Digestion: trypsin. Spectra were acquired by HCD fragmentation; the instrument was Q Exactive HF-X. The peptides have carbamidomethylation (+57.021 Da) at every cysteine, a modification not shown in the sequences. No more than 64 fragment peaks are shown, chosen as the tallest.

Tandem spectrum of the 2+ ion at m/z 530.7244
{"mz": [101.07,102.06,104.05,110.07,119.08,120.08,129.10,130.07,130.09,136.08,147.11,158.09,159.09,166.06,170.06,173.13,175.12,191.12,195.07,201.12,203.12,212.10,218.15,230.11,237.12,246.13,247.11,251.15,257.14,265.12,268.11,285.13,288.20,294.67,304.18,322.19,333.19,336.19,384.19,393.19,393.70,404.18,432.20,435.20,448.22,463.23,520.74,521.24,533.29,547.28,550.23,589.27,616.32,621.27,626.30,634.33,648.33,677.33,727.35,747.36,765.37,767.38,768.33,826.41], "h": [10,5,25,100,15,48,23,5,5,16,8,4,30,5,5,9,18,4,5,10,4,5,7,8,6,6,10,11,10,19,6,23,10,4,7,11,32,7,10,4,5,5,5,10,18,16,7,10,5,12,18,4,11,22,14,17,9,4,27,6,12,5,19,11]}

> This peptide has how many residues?
It contains 8 residues.

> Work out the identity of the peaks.
m/z 175.12: y1 +R
m/z 435.20: y3 +ME
m/z 550.23: y4 +D
m/z 621.27: y5 +A
m/z 768.33: y6 +F
m/z 158.09: y1-NH3
m/z 102.06: a1
m/z 265.12: a2
m/z 104.05: immonium M
m/z 120.08: immonium F
m/z 136.08: immonium Y

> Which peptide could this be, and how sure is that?
EYFADMER
P(correct): 0.99
Not ruled out: n/a
Likely co-fragmented peptide: HLAPGGTMVTYGGMAK, 3+, precursor 530.93. Ions: y1 147.11, y2 218.15, b2 251.15, b3 322.19, y5 463.23, y6 626.30, b7 634.33, y7 727.35, b8 765.37, y8 826.41